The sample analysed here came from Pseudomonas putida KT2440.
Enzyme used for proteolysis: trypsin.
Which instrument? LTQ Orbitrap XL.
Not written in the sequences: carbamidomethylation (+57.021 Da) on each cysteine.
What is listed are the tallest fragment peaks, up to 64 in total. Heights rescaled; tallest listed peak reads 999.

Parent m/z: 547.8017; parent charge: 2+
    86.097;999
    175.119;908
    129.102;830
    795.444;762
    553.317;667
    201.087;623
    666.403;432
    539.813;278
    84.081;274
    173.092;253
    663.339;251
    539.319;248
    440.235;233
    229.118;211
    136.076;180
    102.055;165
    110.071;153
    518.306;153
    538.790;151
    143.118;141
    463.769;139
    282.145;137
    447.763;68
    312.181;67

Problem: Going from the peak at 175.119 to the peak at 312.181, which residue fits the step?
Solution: For a gap of 137.062, the match is histidine (H), with residue mass 137.059.

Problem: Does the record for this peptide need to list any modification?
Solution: The answer is no.

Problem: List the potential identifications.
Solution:
* EAVEILQHR	0.99

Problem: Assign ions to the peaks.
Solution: 86.097: L/I immonium | 175.119: y1 | 795.444: y6 | 553.317: y4 | 201.087: b2 | 666.403: y5 | 173.092: a2 | 440.235: y3 | 229.118: int. VE | 102.055: a1 | 110.071: H immonium | 538.790: p-H2O^2 | 282.145: b3-H2O | 447.763: y7^2 | 312.181: y2

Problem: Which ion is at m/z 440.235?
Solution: The signal at m/z 440.235 corresponds to y3, namely the last 3 residues (QHR), charge 1+.

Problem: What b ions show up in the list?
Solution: b2.

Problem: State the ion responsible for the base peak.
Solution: The peak at m/z 86.097 is the ion L/I immonium, which here means the immonium ion of leucine or isoleucine.